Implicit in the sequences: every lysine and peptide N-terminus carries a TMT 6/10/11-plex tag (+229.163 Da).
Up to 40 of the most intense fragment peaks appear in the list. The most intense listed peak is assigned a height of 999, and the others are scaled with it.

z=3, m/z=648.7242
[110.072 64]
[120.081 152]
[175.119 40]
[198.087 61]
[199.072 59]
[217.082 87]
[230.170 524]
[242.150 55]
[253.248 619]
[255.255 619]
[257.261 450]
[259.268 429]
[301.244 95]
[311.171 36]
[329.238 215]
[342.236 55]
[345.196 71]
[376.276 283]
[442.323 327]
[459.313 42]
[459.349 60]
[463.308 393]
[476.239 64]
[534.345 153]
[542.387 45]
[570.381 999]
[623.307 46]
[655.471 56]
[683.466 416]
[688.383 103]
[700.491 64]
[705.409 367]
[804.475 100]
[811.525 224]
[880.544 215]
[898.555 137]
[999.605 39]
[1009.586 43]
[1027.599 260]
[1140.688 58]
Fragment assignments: 376.276 (y_1 +K), 463.308 (y_2 +S), 534.345 (y_3 +A), 705.409 (y_5 +GN), 804.475 (y_6 +V), 329.238 (b_1 +V), 442.323 (b_2 +I), 570.381 (b_3 +Q), 683.466 (b_4 +L), 811.525 (b_5 +Q), 898.555 (b_6 +S), 1027.599 (b_7 +E), 1140.688 (b_8 +L), 688.383 (y_5-NH3), 880.544 (b_6-H2O), 1009.586 (b_7-H2O), 301.244 (a_1), 542.387 (a_3), 655.471 (a_4), 999.605 (a_7), 199.072 (int(SE-H2O)), 217.082 (int(SE)), 242.150 (int(IQ)), 230.170 (tag ion)
First choice: VIQLQSELVGNASK
Estimated confidence: confident
Other candidates: -
PTMs: only the fixed ones
Mass error: +2.6 ppm
Share of listed intensity explained: 65%
Bond coverage: 12 of 13
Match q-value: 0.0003
Protein match: THAP4-like heme-binding domain-containing protein (KIW84_061292, A0A9D5A6L1)
Residues: 116-129
Taxon: Pisum sativum
Precursor neutral mass: 1943.151 Da

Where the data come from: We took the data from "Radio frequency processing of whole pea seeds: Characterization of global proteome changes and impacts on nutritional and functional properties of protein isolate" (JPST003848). Sample: Lathyrus oleraceus subsp. oleraceus. Conditions of this sample: material: seed protein isolate. The digest was prepared with trypsin. MS used: Q Exactive.